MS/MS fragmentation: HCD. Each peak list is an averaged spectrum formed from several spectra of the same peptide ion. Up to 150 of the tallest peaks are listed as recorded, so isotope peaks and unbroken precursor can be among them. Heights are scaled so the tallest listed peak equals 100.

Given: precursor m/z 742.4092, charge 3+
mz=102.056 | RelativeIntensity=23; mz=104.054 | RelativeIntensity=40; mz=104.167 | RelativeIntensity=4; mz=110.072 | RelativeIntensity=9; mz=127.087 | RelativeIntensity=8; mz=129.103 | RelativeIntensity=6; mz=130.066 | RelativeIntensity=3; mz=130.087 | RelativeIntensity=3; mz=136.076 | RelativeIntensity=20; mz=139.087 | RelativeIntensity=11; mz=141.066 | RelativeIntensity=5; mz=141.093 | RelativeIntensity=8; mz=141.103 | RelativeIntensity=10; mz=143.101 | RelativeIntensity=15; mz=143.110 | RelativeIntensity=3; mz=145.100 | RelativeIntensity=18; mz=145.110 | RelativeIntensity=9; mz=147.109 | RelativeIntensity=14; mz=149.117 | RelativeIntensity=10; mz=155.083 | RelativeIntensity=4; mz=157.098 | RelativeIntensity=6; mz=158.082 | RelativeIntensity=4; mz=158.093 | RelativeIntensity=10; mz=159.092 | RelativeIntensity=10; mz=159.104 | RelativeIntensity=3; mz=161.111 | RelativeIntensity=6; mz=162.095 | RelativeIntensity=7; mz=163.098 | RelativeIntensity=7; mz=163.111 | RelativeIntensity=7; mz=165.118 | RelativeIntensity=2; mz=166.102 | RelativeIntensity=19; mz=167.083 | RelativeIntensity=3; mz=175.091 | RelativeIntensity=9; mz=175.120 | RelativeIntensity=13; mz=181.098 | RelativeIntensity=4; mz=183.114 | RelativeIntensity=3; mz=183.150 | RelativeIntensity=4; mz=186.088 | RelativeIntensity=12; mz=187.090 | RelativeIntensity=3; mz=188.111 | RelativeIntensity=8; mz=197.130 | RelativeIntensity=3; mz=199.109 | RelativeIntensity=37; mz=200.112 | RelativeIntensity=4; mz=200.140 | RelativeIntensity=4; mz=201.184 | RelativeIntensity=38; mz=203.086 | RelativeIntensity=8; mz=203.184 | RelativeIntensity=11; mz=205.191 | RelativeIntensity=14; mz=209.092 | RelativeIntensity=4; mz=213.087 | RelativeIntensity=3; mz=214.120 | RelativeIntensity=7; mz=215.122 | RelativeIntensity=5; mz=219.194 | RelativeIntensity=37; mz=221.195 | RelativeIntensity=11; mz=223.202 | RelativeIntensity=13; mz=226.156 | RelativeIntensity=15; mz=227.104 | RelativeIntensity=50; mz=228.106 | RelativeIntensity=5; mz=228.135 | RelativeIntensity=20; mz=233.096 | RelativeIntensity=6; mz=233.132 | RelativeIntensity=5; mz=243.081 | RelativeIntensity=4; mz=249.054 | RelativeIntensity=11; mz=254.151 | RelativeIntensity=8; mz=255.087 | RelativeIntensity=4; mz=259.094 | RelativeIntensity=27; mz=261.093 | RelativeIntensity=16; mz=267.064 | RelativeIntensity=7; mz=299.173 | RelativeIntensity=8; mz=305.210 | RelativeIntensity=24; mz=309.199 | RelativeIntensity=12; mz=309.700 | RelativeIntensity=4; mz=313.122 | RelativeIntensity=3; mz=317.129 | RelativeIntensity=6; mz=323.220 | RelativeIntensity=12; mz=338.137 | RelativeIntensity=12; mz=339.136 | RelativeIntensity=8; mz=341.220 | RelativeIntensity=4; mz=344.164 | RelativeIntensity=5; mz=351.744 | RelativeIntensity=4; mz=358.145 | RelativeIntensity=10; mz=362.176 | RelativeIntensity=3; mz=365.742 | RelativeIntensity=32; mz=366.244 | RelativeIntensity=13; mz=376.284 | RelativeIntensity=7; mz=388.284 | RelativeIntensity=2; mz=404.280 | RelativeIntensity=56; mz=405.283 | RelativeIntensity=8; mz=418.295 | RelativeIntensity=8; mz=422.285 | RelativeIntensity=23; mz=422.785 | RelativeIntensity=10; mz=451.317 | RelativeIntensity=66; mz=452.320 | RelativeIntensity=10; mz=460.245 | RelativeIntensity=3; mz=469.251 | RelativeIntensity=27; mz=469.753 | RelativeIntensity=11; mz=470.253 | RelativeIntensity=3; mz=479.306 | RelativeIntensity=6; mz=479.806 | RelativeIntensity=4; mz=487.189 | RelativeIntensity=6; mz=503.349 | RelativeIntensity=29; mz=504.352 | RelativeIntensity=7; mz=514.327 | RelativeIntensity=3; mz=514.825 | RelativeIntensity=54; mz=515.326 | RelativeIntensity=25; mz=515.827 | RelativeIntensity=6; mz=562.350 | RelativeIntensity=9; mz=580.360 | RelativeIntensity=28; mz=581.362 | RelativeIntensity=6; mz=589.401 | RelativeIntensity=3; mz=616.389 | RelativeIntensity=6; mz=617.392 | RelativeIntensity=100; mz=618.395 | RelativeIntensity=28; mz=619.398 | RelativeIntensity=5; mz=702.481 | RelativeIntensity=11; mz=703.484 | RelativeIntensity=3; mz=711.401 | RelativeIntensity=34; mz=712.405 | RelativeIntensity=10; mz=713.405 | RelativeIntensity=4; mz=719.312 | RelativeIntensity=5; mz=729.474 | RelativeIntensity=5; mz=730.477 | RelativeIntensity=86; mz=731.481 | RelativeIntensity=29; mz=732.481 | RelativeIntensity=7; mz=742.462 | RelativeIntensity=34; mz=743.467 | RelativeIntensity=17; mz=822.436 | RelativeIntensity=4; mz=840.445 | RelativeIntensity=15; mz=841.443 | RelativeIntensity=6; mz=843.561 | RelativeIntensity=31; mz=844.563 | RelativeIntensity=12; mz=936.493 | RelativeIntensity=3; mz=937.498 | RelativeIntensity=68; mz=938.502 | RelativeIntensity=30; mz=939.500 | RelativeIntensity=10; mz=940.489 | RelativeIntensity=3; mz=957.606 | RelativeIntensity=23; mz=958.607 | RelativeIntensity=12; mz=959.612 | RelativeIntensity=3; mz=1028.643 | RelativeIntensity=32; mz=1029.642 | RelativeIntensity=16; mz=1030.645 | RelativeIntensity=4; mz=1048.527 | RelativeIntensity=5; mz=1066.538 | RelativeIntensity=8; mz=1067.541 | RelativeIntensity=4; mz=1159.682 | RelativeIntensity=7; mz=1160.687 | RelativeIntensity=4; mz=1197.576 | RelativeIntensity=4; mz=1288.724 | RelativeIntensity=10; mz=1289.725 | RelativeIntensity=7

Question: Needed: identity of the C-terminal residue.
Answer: The residue is lysine (K).

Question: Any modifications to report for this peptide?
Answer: Yes. Modification list: an iTRAQ 8-plex tag on the N-terminus and an iTRAQ 8-plex tag on K14.

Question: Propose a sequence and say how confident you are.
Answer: [iTRAQ8plex]-VVNIINAMEPEMEK[iTRAQ8plex] (very strong, 99%)

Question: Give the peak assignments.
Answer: y(1) 451.317; y(2) 580.360; y(3) 711.401; y(4) 840.445; y(5) 937.498; y(5)^2 469.251; y(6) 1066.538; y(7) 1197.576; b(1) 404.280; b(2) 503.349; b(3) 617.392; b(4) 730.477; b(5) 843.561; b(6) 957.606; b(7) 1028.643; b(8) 1159.682; b(9) 1288.724; y(2)-H2O 562.350; y(4)-H2O 822.436; y(5)-H2O^2 460.245; y(6)-H2O 1048.527; a(1) 376.284; a(3) 589.401; a(4) 702.481; int. NA-CO 158.093; int. AM-CO 175.091; int. NA 186.088; int. EP-CO 199.109; int. NI-CO 200.140; int. AM 203.086; int. EP-H2O 209.092; int. VN 214.120; int. EP 227.104; int. NI 228.135; int. ME-CO 233.096; int. ME-H2O 243.081; int. ME 261.093; int. INA 299.173; int. NAM 317.129; int. NII 341.220; int. MEP 358.145; int. MEPE 487.189; immonium E 102.056; immonium M 104.054; whole tag 305.210; int. NA isotope 187.090; int. EP-CO isotope 200.112; int. EP isotope 228.106; b(1) isotope 405.283; y(1) isotope 452.320; y(5)^2 isotope 469.753; y(5)^2 2nd isotope 470.253; b(2) isotope 504.352; y(2) isotope 581.362; b(3) isotope 618.395; b(3) 2nd isotope 619.398; a(4) isotope 703.484; y(3) isotope 712.405; y(3) 2nd isotope 713.405; b(4) isotope 731.481; b(4) 2nd isotope 732.481; y(4) isotope 841.443; b(5) isotope 844.563; y(5) isotope 938.502; y(5) 2nd isotope 939.500; y(5) 3rd isotope 940.489; b(6) isotope 958.607; b(6) 2nd isotope 959.612; b(7) isotope 1029.642; b(7) 2nd isotope 1030.645; y(6) isotope 1067.541; b(8) isotope 1160.687; b(9) isotope 1289.725

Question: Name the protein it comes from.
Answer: Protein translocase subunit SecA (secA, P10408), residues 24 to 37.

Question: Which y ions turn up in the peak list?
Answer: y1, y2, y3, y4, y5, y6 and y7.

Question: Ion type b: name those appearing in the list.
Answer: b1, b2, b3, b4, b5, b6, b7, b8 and b9.

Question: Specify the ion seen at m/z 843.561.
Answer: m/z 843.561 is assigned as b(5), that is, the first 5 residues (VVNII), charge 1+.